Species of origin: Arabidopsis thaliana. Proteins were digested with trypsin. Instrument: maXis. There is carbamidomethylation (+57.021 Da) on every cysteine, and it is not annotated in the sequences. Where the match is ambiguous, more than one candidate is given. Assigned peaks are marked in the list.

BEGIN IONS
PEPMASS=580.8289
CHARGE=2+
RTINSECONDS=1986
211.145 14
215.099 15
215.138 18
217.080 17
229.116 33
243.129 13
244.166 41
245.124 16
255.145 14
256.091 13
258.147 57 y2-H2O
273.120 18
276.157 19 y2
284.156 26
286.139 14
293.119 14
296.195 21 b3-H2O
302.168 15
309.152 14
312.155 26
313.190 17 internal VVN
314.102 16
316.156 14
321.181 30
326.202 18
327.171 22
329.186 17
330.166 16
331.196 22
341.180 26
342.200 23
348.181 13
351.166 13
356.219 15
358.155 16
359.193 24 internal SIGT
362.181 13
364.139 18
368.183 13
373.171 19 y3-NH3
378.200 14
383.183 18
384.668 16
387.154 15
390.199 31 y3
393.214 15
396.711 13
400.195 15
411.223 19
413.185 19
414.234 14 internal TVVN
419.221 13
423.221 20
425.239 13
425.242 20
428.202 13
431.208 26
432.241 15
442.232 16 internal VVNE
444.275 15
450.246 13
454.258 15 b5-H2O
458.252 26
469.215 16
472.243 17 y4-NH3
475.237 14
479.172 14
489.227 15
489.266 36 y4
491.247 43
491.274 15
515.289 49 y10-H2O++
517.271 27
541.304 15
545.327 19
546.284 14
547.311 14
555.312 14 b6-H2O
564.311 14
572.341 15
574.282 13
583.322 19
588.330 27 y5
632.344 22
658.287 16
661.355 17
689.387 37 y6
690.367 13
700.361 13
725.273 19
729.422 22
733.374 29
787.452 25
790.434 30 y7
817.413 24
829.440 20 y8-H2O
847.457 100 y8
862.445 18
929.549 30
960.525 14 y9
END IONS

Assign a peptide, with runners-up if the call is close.
LSIGTTVVNEK (very strong, 99%)

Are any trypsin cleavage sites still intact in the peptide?
No, none.

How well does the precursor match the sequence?
Calc. m/z 580.8297, error -1.4 ppm.

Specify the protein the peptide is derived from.
RRM domain-containing protein (AXX17_At1g61970, A0A178WJ97), residues 181 to 191; the same sequence is also encoded elsewhere (other genes: 3).